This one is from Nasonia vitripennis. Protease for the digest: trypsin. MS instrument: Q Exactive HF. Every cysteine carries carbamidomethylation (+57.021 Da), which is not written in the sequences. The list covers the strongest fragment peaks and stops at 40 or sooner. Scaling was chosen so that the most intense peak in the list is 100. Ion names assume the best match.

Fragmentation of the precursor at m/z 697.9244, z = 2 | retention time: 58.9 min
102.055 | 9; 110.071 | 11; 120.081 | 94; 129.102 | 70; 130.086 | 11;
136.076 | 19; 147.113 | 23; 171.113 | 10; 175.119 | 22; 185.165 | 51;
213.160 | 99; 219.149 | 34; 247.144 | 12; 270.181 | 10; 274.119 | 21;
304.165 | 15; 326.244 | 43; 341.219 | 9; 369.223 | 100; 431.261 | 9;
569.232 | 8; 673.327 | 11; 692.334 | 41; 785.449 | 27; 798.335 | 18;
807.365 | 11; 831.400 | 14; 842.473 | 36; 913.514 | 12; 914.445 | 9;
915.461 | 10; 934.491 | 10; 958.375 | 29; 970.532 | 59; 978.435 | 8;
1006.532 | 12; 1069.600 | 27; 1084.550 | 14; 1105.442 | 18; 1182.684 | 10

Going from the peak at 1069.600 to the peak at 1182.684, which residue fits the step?
The two peaks differ by 113.084; this matches leucine or isoleucine (L/I), residue mass 113.084.

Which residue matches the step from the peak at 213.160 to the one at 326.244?
Spacing 113.084 -> leucine or isoleucine (L/I), residue mass 113.084.

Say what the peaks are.
b2 at 213.160 | y1-18 at 129.102 | y12 at 970.532 | a2 at 185.165 | b3 at 326.244 | y10 at 842.473 | y13 at 1069.600 | y9 at 785.449 | y1 at 147.113 | y11 at 913.514 | y1-17 at 130.086 | y14 at 1182.684 | internal IVG at 270.181 | y5 at 431.261 | internal IVGA at 341.219

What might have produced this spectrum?
1) IVIVGAGPSGIAAAAK, probability 99%

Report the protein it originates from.
Amine oxidase domain-containing protein (A0A7M7G9B1), residues 46 to 61.

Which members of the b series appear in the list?
b2 and b3.